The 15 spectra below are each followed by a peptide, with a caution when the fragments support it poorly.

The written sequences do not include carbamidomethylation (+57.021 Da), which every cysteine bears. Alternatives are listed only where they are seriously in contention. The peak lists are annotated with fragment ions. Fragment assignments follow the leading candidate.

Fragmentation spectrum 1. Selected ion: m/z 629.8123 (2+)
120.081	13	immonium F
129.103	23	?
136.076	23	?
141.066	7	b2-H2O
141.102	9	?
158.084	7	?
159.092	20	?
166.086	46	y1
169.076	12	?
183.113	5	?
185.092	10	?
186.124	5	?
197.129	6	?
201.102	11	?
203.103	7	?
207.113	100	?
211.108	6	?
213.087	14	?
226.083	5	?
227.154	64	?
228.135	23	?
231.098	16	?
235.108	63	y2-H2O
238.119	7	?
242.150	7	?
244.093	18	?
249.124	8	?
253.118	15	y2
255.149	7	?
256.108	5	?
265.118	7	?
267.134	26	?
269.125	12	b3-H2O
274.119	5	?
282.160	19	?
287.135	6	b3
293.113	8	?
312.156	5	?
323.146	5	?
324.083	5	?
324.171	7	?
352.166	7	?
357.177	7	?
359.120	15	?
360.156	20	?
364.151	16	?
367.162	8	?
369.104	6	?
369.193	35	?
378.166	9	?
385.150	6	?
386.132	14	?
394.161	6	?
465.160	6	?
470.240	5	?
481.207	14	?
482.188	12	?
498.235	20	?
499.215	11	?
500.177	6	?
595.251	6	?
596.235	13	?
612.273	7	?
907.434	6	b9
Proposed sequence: GTQIANHQGVSF
Certainty: moderate, 70%

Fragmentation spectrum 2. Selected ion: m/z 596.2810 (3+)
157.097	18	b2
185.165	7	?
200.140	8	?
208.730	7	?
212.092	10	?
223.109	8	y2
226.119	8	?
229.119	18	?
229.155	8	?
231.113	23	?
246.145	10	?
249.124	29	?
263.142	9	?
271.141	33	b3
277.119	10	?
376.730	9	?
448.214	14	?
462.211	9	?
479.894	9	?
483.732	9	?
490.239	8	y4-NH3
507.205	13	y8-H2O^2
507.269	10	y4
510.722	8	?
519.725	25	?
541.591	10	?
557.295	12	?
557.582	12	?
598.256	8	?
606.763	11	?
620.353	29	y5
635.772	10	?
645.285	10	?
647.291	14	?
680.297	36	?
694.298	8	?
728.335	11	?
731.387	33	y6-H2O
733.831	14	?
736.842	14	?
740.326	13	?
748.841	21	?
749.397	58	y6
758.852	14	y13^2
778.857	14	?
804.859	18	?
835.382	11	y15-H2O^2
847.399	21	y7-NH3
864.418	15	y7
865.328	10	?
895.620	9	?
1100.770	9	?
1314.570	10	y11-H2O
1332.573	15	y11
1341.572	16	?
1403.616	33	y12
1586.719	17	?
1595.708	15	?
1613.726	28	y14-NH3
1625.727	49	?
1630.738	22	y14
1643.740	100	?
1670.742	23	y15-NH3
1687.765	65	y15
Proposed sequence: VGNIASLTEDEIRQGF with a calcium ion in place of two protons (+37.947 Da); the site is not settled
Certainty: high, 90%
Protein: Cytotoxic granule-associated RNA binding protein tiar-1 (tiar-1, Q95QV8) | Location: 245-260 | Species: Caenorhabditis elegans

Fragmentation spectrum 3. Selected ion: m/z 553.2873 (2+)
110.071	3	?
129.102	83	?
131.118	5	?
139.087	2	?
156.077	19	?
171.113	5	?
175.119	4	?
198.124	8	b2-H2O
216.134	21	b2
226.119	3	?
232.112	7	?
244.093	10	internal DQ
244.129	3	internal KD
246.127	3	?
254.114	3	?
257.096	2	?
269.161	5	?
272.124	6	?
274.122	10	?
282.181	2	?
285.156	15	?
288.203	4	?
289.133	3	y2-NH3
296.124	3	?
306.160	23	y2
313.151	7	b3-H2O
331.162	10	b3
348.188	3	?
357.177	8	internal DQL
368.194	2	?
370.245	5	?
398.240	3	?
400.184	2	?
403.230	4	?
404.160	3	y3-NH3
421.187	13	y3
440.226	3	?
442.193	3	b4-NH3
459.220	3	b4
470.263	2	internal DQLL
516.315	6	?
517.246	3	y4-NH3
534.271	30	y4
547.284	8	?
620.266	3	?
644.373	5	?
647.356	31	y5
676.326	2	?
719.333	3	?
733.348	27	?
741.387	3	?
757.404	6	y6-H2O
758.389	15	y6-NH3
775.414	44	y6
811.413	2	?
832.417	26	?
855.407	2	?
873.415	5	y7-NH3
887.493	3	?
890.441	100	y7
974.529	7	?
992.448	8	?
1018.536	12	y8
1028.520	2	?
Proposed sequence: SKDQLLDRM
Certainty: very high, 99%
Modified residues: none | Intensity explained: 54% | Protein: AFG3-like protein spg-7 (spg-7, Q9N3T5) | Location: 602-610 | Species: Caenorhabditis elegans | Specificity: one end was not made by the enzyme

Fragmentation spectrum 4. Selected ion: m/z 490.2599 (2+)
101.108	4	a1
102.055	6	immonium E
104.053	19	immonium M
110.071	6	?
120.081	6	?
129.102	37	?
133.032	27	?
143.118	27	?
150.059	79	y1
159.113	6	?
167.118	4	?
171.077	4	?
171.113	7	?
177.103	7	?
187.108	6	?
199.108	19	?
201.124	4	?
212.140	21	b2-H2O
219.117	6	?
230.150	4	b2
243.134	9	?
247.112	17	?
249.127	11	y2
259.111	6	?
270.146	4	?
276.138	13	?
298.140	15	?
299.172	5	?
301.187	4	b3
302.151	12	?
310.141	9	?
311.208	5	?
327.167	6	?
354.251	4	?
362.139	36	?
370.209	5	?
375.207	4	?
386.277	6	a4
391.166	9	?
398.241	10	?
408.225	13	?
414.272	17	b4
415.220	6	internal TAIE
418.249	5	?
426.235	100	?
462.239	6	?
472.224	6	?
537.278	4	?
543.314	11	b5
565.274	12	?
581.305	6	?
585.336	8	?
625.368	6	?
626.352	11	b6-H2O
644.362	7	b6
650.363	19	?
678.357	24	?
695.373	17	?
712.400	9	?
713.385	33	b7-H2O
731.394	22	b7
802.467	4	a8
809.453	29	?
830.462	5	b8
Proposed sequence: KTAIETSVM
Certainty: very high, 99%
Modified residues: none | Intensity explained: 31% | Protein: T-complex protein 1 subunit gamma (cct-3, Q9N4J8) | Location: 510-518 | Species: Caenorhabditis elegans | Specificity: one end was not made by the enzyme

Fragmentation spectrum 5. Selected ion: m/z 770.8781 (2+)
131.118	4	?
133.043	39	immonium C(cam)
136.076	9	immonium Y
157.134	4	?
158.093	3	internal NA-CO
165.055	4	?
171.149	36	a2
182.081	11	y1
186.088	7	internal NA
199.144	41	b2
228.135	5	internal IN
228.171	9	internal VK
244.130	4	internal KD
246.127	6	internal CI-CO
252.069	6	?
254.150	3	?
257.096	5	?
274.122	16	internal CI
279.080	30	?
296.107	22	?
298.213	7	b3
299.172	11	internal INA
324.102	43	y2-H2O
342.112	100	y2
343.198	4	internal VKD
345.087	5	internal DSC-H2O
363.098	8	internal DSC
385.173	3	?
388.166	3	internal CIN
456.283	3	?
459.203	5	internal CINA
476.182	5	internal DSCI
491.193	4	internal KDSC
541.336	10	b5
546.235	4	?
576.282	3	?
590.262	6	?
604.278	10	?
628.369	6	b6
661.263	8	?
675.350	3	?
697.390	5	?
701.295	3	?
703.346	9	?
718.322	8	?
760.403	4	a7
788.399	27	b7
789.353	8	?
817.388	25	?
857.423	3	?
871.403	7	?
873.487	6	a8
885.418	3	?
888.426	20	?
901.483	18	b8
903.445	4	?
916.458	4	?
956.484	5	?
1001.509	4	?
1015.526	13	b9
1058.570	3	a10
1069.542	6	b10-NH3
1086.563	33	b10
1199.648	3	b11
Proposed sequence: VVVKDSCINAICY
Certainty: very high, 99%
Modified residues: only the fixed ones | Intensity explained: 69% | Protein: Putative H/ACA ribonucleoprotein complex subunit 4 (dkc-1, O17919) | Location: 287-299 | Species: Caenorhabditis elegans | Specificity: one end was not made by the enzyme

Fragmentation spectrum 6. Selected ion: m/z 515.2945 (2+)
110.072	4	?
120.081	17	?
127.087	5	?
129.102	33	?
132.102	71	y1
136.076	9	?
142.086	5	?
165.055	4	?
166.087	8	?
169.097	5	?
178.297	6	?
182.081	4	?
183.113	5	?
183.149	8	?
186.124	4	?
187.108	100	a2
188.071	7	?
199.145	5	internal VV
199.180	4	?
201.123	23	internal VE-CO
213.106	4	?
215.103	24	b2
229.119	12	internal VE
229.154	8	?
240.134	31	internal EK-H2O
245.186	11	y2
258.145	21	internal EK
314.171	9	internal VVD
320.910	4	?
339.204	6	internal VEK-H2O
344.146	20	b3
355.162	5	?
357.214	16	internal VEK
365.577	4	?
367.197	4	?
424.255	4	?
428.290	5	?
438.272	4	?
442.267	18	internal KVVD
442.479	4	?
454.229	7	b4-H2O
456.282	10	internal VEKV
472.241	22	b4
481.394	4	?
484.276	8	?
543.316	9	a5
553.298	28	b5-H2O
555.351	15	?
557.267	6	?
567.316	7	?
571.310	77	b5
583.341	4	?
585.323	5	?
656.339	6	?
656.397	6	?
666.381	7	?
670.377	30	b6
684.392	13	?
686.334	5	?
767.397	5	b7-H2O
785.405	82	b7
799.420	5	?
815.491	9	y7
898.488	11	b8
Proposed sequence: DVEKVVDIL
Certainty: very high, 99%
Modified residues: none | Intensity explained: 71% | Protein: Cytochrome b-c1 complex subunit 1, mitochondrial (ucr-1, P98080) | Location: 129-137 | Species: Caenorhabditis elegans | Specificity: one end was not made by the enzyme

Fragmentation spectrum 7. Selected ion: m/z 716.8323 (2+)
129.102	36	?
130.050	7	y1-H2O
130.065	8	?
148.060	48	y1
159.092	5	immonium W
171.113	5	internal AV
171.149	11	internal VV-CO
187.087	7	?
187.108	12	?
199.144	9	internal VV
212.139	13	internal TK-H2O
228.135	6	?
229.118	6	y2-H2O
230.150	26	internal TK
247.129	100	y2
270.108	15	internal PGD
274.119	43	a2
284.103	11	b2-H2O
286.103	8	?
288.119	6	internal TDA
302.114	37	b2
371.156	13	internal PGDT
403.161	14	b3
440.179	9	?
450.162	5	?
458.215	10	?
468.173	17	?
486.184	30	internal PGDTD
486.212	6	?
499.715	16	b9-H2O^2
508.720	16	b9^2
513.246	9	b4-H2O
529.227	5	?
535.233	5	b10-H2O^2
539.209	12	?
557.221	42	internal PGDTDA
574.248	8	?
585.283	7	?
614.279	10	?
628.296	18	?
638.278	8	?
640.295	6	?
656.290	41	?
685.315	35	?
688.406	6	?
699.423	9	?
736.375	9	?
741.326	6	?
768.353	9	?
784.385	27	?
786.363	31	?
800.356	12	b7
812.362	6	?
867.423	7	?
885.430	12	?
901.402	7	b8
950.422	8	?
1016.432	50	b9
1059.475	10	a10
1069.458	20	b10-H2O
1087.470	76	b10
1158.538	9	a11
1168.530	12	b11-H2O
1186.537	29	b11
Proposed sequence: DWTKPGDTDAVVE
Certainty: very high, 99%
Modified residues: none | Intensity explained: 64% | Protein: NADH dehydrogenase [ubiquinone] 1 alpha subcomplex subunit 10, mitochondrial (nuo-4, Q21233) | Location: 278-290 | Species: Caenorhabditis elegans | Specificity: one end was not made by the enzyme

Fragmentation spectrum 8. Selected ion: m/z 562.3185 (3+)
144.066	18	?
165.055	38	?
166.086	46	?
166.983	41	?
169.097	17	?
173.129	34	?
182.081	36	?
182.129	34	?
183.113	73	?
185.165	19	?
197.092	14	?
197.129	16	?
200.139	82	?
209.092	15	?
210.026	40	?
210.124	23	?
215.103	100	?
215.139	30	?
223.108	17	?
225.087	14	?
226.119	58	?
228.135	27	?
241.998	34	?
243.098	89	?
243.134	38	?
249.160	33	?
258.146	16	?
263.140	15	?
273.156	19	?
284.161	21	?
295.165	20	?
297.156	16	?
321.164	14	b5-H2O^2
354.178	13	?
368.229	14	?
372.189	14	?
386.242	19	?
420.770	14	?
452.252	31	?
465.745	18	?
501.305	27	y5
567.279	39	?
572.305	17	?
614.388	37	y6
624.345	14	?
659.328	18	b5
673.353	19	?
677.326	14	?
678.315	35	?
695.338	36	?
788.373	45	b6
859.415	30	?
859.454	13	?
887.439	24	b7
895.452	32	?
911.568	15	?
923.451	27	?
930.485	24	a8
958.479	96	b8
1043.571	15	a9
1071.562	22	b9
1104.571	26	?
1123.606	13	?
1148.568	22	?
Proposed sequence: KRVCDEVAIIGSKPL
Certainty: high, 90%
Modified residues: only the fixed ones | Intensity explained: 17% | Protein: Small ribosomal subunit protein eS17 (rps-17, O01692) | Location: 32-46 | Species: Caenorhabditis elegans | Specificity: one end was not made by the enzyme

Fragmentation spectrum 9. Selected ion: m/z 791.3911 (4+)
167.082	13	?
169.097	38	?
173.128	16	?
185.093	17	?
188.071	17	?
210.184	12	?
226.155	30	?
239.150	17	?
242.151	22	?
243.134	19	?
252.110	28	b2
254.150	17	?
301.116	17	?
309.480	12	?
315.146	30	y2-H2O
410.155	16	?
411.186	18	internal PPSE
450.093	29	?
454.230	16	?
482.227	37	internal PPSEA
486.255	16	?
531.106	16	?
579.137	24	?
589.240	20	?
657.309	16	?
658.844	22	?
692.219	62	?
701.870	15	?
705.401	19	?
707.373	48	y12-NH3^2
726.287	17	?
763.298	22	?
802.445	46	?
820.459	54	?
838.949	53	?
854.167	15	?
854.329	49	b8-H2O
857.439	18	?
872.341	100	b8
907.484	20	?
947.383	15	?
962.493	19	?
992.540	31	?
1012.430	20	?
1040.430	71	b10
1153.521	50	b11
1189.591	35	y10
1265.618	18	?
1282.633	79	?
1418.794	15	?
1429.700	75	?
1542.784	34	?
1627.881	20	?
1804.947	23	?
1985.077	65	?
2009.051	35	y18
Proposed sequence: NHSTDSTEPAIPPSEAPKIPSLSSEQKQW via the M+1 peak
Certainty: low, 60%

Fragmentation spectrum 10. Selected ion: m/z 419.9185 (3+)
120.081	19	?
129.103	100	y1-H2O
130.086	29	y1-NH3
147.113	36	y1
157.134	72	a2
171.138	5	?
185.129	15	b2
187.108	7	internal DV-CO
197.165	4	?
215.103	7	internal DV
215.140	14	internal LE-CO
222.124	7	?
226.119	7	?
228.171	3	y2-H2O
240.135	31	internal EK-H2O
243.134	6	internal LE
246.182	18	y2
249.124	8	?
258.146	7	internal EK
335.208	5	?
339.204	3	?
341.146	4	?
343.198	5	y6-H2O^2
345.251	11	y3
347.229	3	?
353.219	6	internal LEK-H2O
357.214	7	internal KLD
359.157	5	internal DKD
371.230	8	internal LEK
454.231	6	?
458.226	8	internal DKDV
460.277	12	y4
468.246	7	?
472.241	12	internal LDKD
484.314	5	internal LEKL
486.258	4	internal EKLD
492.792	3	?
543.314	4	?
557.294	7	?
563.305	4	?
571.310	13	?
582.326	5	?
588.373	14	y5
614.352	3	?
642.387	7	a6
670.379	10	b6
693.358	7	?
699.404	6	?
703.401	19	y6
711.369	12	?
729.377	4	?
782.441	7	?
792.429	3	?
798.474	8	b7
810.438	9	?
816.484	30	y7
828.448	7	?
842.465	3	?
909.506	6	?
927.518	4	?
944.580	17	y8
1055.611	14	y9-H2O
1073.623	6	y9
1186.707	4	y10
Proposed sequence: ALEKLDKDVVK
Certainty: very high, 99%
Modified residues: none | Intensity explained: 75% | Protein: U3 small nucleolar RNA-associated protein 15 homolog (CELE_Y23H5B.5, Q9N477) | Location: 469-479 | Species: Caenorhabditis elegans | Specificity: one end was not made by the enzyme

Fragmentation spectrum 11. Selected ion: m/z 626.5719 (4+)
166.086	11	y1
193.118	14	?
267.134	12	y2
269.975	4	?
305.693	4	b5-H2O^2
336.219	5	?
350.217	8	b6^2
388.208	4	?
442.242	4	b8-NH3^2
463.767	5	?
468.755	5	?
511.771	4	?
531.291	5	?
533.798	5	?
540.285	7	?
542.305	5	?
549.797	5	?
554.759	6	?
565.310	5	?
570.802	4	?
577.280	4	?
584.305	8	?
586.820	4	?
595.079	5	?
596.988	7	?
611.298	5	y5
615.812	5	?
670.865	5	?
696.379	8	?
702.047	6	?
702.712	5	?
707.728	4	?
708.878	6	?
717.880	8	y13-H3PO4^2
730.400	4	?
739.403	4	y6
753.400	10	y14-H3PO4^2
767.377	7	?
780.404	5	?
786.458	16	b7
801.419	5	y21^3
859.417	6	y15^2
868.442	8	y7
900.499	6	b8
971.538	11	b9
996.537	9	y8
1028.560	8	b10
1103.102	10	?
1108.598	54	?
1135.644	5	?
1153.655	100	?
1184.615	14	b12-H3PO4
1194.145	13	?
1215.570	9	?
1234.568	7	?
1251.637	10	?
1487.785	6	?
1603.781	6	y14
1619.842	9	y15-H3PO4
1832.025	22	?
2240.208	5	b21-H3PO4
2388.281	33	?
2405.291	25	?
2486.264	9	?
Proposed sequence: TKRKNASNAGSS[+79.9663]PKKEKKSETF
Certainty: moderate, 75%
Lower-ranked matches: TKRKNASNAGS[+79.9663]SPKKEKKSETF - very low, 25%
The fragments leave the site open.
Protein: HMG box domain-containing protein (penr-1, O16487) | Location: 2-23 | Species: Caenorhabditis elegans

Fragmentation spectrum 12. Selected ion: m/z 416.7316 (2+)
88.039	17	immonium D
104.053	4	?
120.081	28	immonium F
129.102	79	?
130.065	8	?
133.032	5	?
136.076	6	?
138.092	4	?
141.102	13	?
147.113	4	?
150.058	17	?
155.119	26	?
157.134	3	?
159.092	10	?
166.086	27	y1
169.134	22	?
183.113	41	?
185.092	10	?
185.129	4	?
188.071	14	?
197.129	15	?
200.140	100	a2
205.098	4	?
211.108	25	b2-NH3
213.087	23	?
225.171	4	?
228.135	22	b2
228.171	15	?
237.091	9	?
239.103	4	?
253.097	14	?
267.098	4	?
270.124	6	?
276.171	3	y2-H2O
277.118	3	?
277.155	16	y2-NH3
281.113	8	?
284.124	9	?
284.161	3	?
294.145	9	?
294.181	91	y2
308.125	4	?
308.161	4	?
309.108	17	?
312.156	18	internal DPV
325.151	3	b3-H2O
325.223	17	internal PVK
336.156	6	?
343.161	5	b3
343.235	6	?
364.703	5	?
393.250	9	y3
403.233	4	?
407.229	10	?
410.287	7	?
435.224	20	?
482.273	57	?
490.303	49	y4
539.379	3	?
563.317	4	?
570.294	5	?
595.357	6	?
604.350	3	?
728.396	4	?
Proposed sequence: NLDPVKF
Certainty: high, 85%
Lower-ranked matches: NIDPVFK - very low, 10%
The evidence is split between these peptides.
Modified residues: none | Intensity explained: 43% | Protein: Endoplasmic reticulum-Golgi intermediate compartment protein 3 (ergi-3, Q93878) | Location: 233-239 | Species: Caenorhabditis elegans | Specificity: one end was not made by the enzyme

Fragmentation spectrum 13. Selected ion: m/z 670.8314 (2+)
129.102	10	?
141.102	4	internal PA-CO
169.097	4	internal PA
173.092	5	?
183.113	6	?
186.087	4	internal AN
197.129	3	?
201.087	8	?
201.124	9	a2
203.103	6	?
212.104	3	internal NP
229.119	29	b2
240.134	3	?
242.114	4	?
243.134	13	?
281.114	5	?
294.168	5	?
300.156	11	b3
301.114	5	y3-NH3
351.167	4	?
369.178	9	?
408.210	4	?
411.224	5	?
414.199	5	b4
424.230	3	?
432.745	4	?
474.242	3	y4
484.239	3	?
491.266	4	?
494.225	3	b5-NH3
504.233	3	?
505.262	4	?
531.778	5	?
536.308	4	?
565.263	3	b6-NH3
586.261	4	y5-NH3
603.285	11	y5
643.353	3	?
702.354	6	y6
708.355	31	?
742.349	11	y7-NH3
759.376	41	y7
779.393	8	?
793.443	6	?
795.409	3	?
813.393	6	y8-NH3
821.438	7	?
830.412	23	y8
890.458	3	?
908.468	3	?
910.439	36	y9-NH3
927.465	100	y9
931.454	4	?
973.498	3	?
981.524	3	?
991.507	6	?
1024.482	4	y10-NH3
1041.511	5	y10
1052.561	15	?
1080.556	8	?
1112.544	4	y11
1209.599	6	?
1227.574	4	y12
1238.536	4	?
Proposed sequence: LDANPAGVERGQN
Certainty: very high, 99%
Modified residues: none | Intensity explained: 59% | Protein: Trifunctional enzyme subunit alpha, mitochondrial (ech-1.2, Q9GYT0) | Location: 407-419 | Species: Caenorhabditis elegans | Specificity: one end was not made by the enzyme

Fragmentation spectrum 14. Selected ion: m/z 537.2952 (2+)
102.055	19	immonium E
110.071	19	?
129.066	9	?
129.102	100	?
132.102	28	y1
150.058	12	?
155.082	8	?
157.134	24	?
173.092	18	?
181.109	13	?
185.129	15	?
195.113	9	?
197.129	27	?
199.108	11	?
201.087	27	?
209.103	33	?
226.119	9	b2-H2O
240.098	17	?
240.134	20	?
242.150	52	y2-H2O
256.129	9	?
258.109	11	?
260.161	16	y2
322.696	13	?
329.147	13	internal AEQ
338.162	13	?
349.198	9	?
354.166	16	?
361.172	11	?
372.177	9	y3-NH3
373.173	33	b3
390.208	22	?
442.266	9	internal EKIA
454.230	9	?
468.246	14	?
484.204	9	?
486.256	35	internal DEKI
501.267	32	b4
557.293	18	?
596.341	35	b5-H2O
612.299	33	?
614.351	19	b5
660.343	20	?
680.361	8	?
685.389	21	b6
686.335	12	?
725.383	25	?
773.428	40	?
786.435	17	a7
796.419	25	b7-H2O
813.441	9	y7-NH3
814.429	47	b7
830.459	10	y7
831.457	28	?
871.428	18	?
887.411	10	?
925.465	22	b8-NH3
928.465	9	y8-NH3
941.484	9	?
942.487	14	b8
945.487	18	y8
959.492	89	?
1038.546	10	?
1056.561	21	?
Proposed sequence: KDEKIAEQL
Certainty: very high, 99%
Modified residues: none | Intensity explained: 37% | Protein: Vitellogenin-6 (vit-6, P18948) | Location: 400-408 | Species: Caenorhabditis elegans | Specificity: one end was not made by the enzyme

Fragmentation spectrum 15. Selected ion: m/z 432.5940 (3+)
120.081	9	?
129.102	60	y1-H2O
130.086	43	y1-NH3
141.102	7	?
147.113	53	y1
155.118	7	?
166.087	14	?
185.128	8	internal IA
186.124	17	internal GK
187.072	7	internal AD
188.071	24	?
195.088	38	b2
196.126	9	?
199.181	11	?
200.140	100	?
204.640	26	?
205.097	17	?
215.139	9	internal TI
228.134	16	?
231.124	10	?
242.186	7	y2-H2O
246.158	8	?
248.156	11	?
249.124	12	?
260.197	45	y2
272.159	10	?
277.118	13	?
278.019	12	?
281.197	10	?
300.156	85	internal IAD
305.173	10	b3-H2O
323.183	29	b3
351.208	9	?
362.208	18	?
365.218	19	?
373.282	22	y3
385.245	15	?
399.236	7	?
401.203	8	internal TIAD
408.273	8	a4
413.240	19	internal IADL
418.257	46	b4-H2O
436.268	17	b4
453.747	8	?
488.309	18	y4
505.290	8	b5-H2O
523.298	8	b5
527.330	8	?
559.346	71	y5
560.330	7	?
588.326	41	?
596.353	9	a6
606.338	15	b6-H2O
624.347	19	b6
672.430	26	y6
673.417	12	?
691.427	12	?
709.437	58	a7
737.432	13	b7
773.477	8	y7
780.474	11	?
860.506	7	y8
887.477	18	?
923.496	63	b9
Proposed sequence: HGKISTIADLIK
Certainty: very high, 99%
Modified residues: none | Intensity explained: 63% | Protein: Small-subunit processome Utp12 domain-containing protein (CELE_T10B5.3, O76407) | Location: 191-202 | Species: Caenorhabditis elegans | Specificity: one end was not made by the enzyme

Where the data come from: The analysed material came from Caenorhabditis elegans. Digest: chymotrypsin.